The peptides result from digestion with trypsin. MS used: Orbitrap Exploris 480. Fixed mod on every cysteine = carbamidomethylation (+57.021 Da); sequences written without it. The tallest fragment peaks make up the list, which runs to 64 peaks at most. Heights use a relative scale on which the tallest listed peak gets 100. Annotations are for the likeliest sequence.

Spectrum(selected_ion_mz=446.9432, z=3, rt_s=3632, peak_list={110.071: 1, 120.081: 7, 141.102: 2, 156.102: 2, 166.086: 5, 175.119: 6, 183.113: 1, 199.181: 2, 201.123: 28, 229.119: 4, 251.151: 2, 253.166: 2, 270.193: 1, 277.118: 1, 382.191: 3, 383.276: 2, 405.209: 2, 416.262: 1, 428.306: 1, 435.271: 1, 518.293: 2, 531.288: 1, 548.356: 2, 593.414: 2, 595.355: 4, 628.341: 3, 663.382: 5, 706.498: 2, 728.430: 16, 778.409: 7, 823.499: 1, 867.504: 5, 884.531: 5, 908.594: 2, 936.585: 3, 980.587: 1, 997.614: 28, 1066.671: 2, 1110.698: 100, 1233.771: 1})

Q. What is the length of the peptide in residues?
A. The peptide is 11 residues long.

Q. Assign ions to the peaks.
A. 175.119: y_1, 405.209: y_3, 518.293: y_4, 728.430: y_6, 884.531: y_7, 997.614: y_8, 1110.698: y_9, 229.119: b_2, 867.504: y_7-17, 980.587: y_8-17, 201.123: a_2, 270.193: int IR, 383.276: int IIR

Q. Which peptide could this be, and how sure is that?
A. DIIIRPIITER (firm, 99%)

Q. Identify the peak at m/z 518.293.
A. It is y_4 at m/z 518.293: the last 4 residues (ITER), charge 1+.

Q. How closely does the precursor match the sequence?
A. The calculated m/z comes out at 446.9416, for an error of +3.5 ppm.

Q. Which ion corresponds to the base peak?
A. It is y_9 at m/z 1110.698: the last 9 residues (IIRPIITER), charge 1+.